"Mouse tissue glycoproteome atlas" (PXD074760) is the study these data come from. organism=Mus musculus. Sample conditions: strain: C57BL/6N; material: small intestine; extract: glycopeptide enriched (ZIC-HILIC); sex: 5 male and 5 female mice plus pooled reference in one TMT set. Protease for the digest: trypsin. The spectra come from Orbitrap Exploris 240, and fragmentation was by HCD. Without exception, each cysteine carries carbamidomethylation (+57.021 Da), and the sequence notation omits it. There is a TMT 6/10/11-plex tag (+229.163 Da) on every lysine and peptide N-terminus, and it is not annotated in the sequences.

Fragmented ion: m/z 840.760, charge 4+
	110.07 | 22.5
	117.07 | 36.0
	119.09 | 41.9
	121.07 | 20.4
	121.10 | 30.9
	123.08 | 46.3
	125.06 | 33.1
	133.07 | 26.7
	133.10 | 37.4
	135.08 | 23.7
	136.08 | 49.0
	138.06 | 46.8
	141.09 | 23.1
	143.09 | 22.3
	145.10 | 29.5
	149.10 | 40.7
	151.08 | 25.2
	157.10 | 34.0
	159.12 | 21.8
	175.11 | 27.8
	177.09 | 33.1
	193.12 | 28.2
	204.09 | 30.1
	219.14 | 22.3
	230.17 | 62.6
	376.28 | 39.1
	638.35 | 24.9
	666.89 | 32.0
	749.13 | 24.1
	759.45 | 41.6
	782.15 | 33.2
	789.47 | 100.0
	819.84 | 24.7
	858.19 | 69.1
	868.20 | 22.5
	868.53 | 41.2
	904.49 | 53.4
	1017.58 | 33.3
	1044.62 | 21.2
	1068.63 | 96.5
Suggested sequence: SLTLDTKDLTIEKVVINGQEVK
P(correct): 90%
Modifications: only the fixed ones
Theoretical neutral mass: 3359.0098 Da
Intensity explained: 24%
Source protein: Leukotriene A-4 hydrolase (Lta4h, P24527)
Location: 52-73
Species: Mus musculus
Stretches of unproven order: S1-D5, T6-D8, L9-V14, G18-V21
Peak identities:
y1 376.28
y5 789.47
b5 759.45
b8²⁺ 666.89
b14³⁺ 749.13
b15³⁺ 782.15
b16³⁺ 819.84
cleaved tag 230.17